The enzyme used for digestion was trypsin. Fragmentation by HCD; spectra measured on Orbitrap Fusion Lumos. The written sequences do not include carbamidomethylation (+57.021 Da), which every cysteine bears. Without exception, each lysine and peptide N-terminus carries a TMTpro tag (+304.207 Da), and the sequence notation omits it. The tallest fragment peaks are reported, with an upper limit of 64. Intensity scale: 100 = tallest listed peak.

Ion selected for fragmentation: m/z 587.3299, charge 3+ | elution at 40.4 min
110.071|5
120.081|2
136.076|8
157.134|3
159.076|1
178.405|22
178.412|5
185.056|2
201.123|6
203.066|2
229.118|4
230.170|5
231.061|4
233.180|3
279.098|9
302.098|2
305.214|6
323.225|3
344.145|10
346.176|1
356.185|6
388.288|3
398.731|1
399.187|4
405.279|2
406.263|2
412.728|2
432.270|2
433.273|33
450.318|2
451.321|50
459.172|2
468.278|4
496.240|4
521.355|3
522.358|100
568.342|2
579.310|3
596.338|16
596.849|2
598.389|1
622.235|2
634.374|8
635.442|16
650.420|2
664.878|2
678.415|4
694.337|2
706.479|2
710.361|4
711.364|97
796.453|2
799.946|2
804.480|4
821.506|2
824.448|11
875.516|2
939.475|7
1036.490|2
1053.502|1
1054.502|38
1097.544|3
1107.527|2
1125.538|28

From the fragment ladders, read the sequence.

Precursor record: m/z 587.3299 | charge 3+ | neutral mass 1758.968 Da.

In the y series, reading runs from the C-terminus and begins at water plus a proton (19.018):
y1 451.321: +432.303 = K(+304.21)
y2 522.358: +71.037 = A
y3 635.442: +113.084 = L/I
y4 706.479: +71.037 = A
y5 821.506: +115.027 = D
Beyond the last y ion, up to the whole peptide (MH+): 938.47 = residues left unassigned

Here is the b series, read from the N-terminus and starting from a proton (1.007):
b1 433.273: +432.266 = Q with the terminal +304.21
b2 596.338: +163.065 = Y
b3 711.364: +115.026 = D
b4 824.448: +113.084 = L/I
b5 939.475: +115.027 = D
b6 1054.502: +115.027 = D
b7 1125.538: +71.036 = A
Between the last b ion and the whole peptide (MH+ - H2O): 616.43 = residues left unassigned

The match is QYDIDDAIAK (calculated mass 1758.965 Da). These steps cannot tell L from I.

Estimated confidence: firm, 99%
Annotated peaks:
* 451.321 = y1 +K
* 522.358 = y2 +A
* 635.442 = y3 +I
* 706.479 = y4 +A
* 821.506 = y5 +D
* 433.273 = b1 +Q
* 596.338 = b2 +Y
* 711.364 = b3 +D
* 824.448 = b4 +I
* 939.475 = b5 +D
* 1054.502 = b6 +D
* 1125.538 = b7 +A
* 804.480 = y5-NH3
* 579.310 = b2-NH3
* 694.337 = b3-NH3
* 1036.490 = b6-H2O
* 1107.527 = b7-H2O
* 405.279 = a1
* 568.342 = a2
* 796.453 = a4
* 1097.544 = a7
* 201.123 = int(DI-CO)
* 203.066 = int(DD-CO)
* 229.118 = int(DI)
* 231.061 = int(DD)
* 279.098 = int(YD)
* 302.098 = int(DDA)
* 344.145 = int(DID)
* 459.172 = int(DIDD)
* 136.076 = Imm-Y
* 305.214 = tag ion